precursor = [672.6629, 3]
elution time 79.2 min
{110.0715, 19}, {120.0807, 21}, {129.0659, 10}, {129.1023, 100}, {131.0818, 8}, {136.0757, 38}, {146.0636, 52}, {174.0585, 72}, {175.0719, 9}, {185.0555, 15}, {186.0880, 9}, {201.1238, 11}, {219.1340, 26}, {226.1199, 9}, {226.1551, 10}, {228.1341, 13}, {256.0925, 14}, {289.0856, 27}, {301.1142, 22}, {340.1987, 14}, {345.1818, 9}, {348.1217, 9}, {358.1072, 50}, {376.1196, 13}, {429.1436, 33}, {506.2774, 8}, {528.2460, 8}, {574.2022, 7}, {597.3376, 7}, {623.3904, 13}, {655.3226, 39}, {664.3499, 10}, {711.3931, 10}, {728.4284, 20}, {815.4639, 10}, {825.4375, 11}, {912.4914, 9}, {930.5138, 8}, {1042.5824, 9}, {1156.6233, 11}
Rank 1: (ac)-MDSAGQDINLNSPNKGLLS
Estimated confidence: very likely
Mods: acetylation on the N-terminus; Precursor mass error: +1.9 ppm; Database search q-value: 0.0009; Protein: Tumor protein D54 (TPD52L2, O43399); Protein's organism: Homo sapiens
Annotation: 129.0659 internal AG; 146.0636 a1; 174.0585 b1; 186.0880 internal GQ; 201.1238 y2-H2O; 219.1340 y2; 228.1341 internal IN; 289.0856 b2; 301.1142 internal GQD; 340.1987 internal PNK; 348.1217 a3; 358.1072 b3-H2O; 376.1196 b3; 429.1436 b4-H2O; 623.3904 internal PNKGLL; 711.3931 y7-NH3; 728.4284 y7; 815.4639 y8; 912.4914 y9-NH3; 1042.5824 y10; 1156.6233 y11

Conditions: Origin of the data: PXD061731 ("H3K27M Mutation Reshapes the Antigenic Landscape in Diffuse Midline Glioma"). Species of origin: Homo sapiens. Experimental condition: strain: BT245; material: cells; genotype: H3K27M knockout (mutant H3F3A allele disrupted); health: diffuse midline glioma, H3K27-altered; treatment: untreated; medium: tumour stem medium; extract: HLA class I immunoprecipitation (W6/32). Peptides analyzed as is, no protease digest. Acquisition details: instrument Orbitrap Exploris 480, fragmentation HCD.